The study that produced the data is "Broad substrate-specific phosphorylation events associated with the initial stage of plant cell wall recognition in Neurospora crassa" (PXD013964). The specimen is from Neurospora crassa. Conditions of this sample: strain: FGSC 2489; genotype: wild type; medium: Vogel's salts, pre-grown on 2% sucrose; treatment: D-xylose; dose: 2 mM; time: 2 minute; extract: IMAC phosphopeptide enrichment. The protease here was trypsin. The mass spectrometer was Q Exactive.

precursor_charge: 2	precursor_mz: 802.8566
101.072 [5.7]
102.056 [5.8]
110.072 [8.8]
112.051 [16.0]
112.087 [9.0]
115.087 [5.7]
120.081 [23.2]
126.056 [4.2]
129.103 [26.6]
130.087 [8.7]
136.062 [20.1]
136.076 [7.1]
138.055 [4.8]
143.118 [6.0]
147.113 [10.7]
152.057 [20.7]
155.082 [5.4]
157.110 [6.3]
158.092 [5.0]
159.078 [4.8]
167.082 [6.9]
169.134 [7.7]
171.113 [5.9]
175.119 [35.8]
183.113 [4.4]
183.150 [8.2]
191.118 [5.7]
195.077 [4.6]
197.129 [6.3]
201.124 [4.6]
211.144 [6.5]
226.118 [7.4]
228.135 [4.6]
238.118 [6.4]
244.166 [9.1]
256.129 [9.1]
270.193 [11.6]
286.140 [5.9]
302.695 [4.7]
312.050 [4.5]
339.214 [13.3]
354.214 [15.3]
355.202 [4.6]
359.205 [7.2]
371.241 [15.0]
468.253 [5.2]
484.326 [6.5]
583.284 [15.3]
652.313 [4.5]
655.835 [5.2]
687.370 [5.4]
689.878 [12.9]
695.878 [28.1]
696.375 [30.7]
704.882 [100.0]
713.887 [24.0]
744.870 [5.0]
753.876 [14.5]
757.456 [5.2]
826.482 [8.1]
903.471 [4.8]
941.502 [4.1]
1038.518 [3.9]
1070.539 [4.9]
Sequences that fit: {"RLS(ph)EDS(ph)VSSLPVR": "85%", "RLS(ph)EDSVSS(ph)LPVR": "10%", "RLS(ph)EDSVS(ph)SLPVR": "5%"}
Mods: phosphorylation on S3 and phosphorylation on S6
Calculated monoisotopic mass: 1603.7008 Da
Mass error: -1.4 ppm
Share of listed intensity explained: 26%
Bond coverage: 5 of 12
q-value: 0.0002
Source protein: PH domain-containing protein (NCU02750, Q7SGA0)
Residues: 853-865
Observed mass: 1603.699 Da
Order taken from the database: R1-L2, S3-S6, V7-S9, P11-V12
Interpreted peaks (best match): 175.119 -> y1 +R; 371.241 -> y3 +PV; 484.326 -> y4 +L; 757.456 -> y7 +VSS; 270.193 -> b2 +RL; 157.110 -> y1-H2O; 158.092 -> y1-NH3; 354.214 -> y3-NH3; 826.482 -> y8-H3PO4; 941.502 -> y9-H3PO4; 1070.539 -> y10-H3PO4; 339.214 -> b3-H3PO4; 468.253 -> b4-H3PO4; 583.284 -> b5-H3PO4; 753.876 -> p-H3PO4++; 102.056 -> E immonium; 112.087 -> R-NH3 immonium